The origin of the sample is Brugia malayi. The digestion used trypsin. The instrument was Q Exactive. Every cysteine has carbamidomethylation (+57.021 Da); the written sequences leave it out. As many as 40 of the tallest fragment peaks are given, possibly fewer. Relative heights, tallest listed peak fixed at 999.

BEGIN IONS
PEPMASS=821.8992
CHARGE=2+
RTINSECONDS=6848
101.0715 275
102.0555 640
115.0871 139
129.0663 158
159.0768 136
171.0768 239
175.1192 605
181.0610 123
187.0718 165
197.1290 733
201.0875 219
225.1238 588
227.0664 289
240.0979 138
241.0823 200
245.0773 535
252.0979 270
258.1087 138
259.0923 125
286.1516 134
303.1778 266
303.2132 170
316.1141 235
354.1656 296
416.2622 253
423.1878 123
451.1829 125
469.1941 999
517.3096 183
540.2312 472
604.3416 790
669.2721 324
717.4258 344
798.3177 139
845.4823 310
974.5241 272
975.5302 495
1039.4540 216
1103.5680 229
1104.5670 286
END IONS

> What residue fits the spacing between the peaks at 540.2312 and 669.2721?
Measured gap 129.0409 versus residue mass 129.0426: a match to glutamate (E).

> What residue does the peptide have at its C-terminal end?
Arginine, symbol R.

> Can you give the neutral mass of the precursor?
The value is 1641.784 Da, the product of (m/z − 1.00728) and 2.

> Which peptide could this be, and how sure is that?
[Gln->pyro-Glu]-QLEDAEEQISTLQR
Confidence: high
Not ruled out: nothing close

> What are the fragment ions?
[(175.1192, "y1"), (303.1778, "y2"), (416.2622, "y3"), (517.3096, "y4"), (604.3416, "y5"), (717.4258, "y6"), (845.4823, "y7"), (974.5241, "y8"), (1103.5680, "y9"), (225.1238, "b2"), (354.1656, "b3"), (469.1941, "b4"), (540.2312, "b5"), (669.2721, "b6"), (798.3177, "b7"), (1039.4540, "b9"), (286.1516, "y2-NH3"), (451.1829, "b4-H2O"), (197.1290, "a2"), (159.0768, "DA-CO internal"), (187.0718, "DA internal"), (201.0875, "AE internal"), (227.0664, "ED-H2O internal"), (240.0979, "EQ-H2O internal"), (241.0823, "EE-H2O internal"), (245.0773, "ED internal"), (258.1087, "EQ internal"), (259.0923, "EE internal"), (316.1141, "EDA internal"), (101.0715, "immonium Q"), (102.0555, "immonium E"), (1104.5670, "y9 M+1")]

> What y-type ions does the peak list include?
y1, y2, y3, y4, y5, y6, y7, y8 and y9.